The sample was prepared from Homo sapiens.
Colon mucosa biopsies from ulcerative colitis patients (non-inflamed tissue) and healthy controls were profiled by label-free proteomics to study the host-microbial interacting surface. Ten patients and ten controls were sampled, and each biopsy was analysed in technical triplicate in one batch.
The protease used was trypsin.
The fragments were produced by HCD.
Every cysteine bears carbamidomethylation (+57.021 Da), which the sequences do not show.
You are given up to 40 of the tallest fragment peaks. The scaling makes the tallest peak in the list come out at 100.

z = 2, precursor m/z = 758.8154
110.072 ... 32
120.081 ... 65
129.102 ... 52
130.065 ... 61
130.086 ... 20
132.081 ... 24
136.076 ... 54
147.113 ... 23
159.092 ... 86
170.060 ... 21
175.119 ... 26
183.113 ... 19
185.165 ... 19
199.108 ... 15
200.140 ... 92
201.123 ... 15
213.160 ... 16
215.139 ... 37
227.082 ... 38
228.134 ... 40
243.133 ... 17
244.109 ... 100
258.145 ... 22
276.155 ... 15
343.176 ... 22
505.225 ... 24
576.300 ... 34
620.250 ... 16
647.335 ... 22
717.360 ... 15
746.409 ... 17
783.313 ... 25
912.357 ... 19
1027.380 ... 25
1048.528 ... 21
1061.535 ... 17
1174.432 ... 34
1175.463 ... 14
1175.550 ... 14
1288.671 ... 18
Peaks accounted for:
120.08	imm(F)
129.10	y1-H2O
130.09	y1-NH3
136.08	imm(Y)
147.11	y1
159.09	imm(W)
244.11	b2
258.15	y2-H2O
276.16	y2
343.18	b3
505.23	y4
620.25	y5
783.31	y6
912.36	y7
1027.38	y8
Plausible peptides: {"WGVFDEYN(deam)NDEK": "high"}
Mods: deamidation on N8; Elemental formula: C68H89N15O25; Precursor mass error: +0.6 ppm; Cleavages seen: 9 of 11; Protein match: Calcium-activated chloride channel regulator 1 (CLCA1, A8K7I4); Location: 163-174; Taxon: Homo sapiens; Measured neutral mass: 1515.616 Da; Residues the ladder does not order: W1-G2, N9-D10